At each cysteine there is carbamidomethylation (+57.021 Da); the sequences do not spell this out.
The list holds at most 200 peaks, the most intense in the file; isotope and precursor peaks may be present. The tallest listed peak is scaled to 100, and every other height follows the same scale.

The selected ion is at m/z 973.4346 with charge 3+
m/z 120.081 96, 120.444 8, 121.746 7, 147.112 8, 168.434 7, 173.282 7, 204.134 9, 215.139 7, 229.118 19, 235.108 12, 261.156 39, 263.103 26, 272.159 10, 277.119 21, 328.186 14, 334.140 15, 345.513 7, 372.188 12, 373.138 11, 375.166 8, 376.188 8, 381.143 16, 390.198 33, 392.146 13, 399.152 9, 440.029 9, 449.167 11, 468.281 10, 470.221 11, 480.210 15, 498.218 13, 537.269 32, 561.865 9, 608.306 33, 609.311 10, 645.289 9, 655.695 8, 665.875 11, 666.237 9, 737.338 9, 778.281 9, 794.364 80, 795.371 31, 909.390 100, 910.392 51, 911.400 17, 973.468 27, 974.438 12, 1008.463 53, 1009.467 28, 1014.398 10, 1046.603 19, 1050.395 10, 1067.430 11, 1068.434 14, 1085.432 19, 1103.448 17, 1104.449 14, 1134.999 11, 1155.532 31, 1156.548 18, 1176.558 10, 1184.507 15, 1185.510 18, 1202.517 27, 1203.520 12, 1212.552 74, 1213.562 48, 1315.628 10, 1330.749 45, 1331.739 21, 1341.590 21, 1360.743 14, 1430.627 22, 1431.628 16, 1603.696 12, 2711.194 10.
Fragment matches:
147.112,y1 +K
204.134,y2 +G
261.156,y3 +G
390.198,y4 +E
537.269,y5 +F
608.306,y6 +A
737.338,y7 +E
794.364,y8 +G
909.390,y9 +D
1008.463,y10 +V
1155.532,y11 +F
1212.552,y12 +G
1341.590,y13 +E
1603.696,y15 +DF
1103.448,b11
1202.517,b12 +V
1430.627,b14 +ID
372.188,y4-18
399.152,b4-18
498.218,b5-18
1014.398,b10-18
1085.432,b11-18
1184.507,b12-18
1185.510,b12-17
229.118,internal-VE
235.108,internal-DF-28
263.103,internal-DF
272.159,internal-TAV
277.119,internal-FE
328.186,internal-VID
334.140,internal-FEG
373.138,internal-DGEA
376.188,internal-IDF
392.146,internal-DFE
449.167,internal-DFEG
120.081,imm(F)
609.311,y6 isotope
795.371,y8 isotope
910.392,y9 isotope
911.400,y9 2nd isotope
1009.467,y10 isotope
1104.449,b11 isotope
1203.520,b12 isotope
1213.562,y12 isotope
1431.628,b14 isotope
Interpretation: EEGTVENGDTAVIDFEGFVDGEAFEGGK 0.99
Precursor mass error: +1.4 ppm | Bonds covered: 17 of 27 | Order not fixed by the main ion series: E1-A11

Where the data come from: Protease used: trypsin. Fragmentation was carried out by HCD, with Q Exactive HF as the instrument.